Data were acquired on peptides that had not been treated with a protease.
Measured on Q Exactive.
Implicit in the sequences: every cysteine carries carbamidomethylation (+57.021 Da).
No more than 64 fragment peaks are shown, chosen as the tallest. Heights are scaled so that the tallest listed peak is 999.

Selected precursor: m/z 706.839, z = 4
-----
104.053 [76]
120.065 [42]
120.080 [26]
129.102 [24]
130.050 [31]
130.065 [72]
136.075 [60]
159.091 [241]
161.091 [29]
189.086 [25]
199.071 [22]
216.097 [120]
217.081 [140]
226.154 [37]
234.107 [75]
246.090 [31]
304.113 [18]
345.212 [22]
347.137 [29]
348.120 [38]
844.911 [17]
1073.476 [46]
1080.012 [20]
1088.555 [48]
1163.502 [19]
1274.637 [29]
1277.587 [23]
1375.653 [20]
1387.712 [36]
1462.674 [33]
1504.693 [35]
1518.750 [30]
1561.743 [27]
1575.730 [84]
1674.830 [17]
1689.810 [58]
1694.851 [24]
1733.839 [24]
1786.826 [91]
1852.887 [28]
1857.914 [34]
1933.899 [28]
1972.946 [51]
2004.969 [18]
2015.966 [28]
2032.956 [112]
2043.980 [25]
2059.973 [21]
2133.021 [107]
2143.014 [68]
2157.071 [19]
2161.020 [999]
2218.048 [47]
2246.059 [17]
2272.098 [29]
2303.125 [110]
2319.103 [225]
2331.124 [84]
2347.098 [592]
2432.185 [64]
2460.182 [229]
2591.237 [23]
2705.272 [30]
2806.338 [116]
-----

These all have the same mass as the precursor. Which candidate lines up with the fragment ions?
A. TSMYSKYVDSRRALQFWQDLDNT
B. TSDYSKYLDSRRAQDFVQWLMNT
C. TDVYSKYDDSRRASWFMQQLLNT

TSDYSKYLDSRRAQDFVQWLMNT, option B. The counts of b and y ions that match are 5 for A, 14 for B and 6 for C.

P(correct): 99%
Peak labels:
104.053 → immonium M
120.065 → y1
120.080 → immonium F
136.075 → immonium Y
159.091 → immonium W
161.091 → a2
189.086 → b2
216.097 → y2-H2O
217.081 → y2-NH3
234.107 → y2
246.090 → internal MN
304.113 → b3
347.137 → y3-H2O
348.120 → y3-NH3
1073.476 → b9
1733.839 → y14-H2O
1786.826 → b15
1933.899 → b16
2004.969 → a17
2032.956 → b17
2133.021 → a18
2143.014 → y17
2161.020 → b18
2319.103 → a19
2347.098 → b19
2432.185 → a20
2460.182 → b20
2591.237 → b21
2705.272 → b22